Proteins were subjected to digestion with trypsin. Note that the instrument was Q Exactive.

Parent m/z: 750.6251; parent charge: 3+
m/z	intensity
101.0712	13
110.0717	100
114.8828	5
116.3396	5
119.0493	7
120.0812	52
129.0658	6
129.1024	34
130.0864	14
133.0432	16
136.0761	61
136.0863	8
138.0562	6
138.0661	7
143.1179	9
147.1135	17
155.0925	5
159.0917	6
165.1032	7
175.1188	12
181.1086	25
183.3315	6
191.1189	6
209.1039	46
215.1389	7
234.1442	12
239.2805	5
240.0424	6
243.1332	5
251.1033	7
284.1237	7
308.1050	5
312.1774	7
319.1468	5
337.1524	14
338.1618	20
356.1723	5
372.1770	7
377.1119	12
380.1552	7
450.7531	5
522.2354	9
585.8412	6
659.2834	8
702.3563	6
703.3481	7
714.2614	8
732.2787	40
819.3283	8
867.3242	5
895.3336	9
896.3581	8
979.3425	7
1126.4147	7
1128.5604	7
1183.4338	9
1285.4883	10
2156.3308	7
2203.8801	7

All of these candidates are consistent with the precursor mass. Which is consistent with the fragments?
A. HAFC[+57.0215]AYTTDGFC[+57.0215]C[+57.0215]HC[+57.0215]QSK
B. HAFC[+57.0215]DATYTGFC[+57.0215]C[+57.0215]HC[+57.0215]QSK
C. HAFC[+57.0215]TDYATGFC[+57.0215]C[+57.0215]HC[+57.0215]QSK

C, peptide HAFC[+57.0215]TDYATGFC[+57.0215]C[+57.0215]HC[+57.0215]QSK.

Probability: 0.99
Peak annotations: 101.0712 = Q immonium; 110.0717 = H immonium; 120.0812 = F immonium; 129.1024 = y1-H2O; 130.0864 = y1-NH3; 133.0432 = C(cam) immonium; 136.0761 = Y immonium; 147.1135 = y1; 181.1086 = a2; 209.1039 = b2; 234.1442 = y2; 308.1050 = int. FC[+57.0215]; 338.1618 = b3-H2O; 356.1723 = b3; 377.1119 = int. C[+57.0215]TD; 522.2354 = y4; 659.2834 = y5; 714.2614 = b6-H2O; 732.2787 = b6; 819.3283 = y6; 895.3336 = b7; 979.3425 = y7; 1126.4147 = y8; 1183.4338 = y9